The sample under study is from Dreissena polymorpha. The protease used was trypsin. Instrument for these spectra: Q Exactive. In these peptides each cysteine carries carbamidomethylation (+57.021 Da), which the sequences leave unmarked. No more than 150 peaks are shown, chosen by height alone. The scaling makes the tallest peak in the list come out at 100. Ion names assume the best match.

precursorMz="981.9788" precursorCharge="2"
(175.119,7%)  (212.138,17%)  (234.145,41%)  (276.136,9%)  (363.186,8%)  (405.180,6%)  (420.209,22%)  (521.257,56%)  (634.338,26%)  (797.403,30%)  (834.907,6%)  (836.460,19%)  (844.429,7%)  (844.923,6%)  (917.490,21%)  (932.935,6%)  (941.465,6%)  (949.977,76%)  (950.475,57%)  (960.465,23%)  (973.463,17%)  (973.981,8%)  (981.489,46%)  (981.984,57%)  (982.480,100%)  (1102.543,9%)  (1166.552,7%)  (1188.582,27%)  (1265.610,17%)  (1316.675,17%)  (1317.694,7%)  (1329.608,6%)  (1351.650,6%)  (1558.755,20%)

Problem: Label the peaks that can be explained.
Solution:
212.138: b2-CH4SO
234.145: y2
276.136: b2
363.186: y3
405.180: b3
420.209: y4
521.257: y5
634.338: y6
797.403: y7
949.977: prec-CH4SO^2
950.475: prec-CH4SO^2 13C
960.465: y8
973.463: prec-NH3^2
1166.552: b9
1188.582: y10
1265.610: b10-CH4SO
1316.675: y11
1329.608: b10
1558.755: y13

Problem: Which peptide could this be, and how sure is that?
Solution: M[Oxidation]KENQKDIYYITGESK - 99%

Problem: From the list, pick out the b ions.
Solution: b2, b3, b9 and b10.

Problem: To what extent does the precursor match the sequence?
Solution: Referenced to the computed m/z of 981.9775, the error is +1.3 ppm.